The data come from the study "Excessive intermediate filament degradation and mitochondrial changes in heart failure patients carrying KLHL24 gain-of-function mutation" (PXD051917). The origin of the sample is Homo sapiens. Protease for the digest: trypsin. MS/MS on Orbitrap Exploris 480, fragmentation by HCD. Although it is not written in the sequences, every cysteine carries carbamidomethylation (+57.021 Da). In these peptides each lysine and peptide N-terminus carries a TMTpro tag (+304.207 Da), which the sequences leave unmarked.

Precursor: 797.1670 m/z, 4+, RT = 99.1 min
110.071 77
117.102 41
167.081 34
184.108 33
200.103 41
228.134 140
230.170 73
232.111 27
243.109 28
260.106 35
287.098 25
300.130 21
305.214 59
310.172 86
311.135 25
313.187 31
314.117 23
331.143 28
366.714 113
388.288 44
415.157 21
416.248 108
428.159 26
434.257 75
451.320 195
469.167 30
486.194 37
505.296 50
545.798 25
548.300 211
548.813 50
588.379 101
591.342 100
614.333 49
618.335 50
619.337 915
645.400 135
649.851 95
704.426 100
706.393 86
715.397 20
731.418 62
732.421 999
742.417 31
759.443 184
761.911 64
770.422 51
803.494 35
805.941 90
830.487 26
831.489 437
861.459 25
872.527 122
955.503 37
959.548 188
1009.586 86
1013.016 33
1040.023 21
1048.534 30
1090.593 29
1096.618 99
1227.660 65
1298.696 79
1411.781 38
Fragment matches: 451.320 -> y1 +K, 588.379 -> y2 +H, 645.400 -> y3 +G, 759.443 -> y4 +N, 872.527 -> y5 +L, 1009.586 -> y6 +H, 505.296 -> y6++, 1096.618 -> y7 +S, 548.813 -> y7++, 1227.660 -> y8 +M, 614.333 -> y8++, 1298.696 -> y9 +A, 649.851 -> y9++, 1411.781 -> y10 +L, 706.393 -> y10++, 770.422 -> y11++ +Q, 805.941 -> y12++ +A, 618.335 -> y14+++ +NQ, 955.503 -> y15++ +G, 1013.016 -> y16++ +D, 1048.534 -> y17++ +A, 434.257 -> b1 +E, 548.300 -> b2 +N, 619.337 -> b3 +A, 732.421 -> b4 +L, 831.489 -> b5 +V, 959.548 -> b6 +Q, 1090.593 -> b7 +M, 742.417 -> y4-NH3, 761.911 -> y11-NH3++, 861.459 -> y13-NH3++, 1040.023 -> y17-NH3++, 715.397 -> b4-NH3, 591.342 -> a3, 704.426 -> a4, 803.494 -> a5, 200.103 -> internal QA, 228.134 -> internal VQ, 232.111 -> internal QM-CO, 243.109 -> internal NQ, 260.106 -> internal QM, 287.098 -> internal DGN, 300.130 -> internal GNQ, 313.187 -> internal AQL, 331.143 -> internal QMA, 415.157 -> internal DGNQ, 110.071 -> imm H, 305.214 -> whole tag
Sequences that fit:
1. ENALVQMADGNQAQLAMSHLNGHK (0.99)
Modified residues: only the fixed ones
Calculated monoisotopic mass: 3184.6367 Da
Error: +0.7 ppm
Intensity explained: 88%
Backbone bonds with an ion: 22 of 23
Protein: Polypyrimidine tract-binding protein 1 (PTBP1, P26599)
Position in protein: 401-424
Neutral mass: 3184.639 Da
Order not fixed by the main ion series: N11-Q12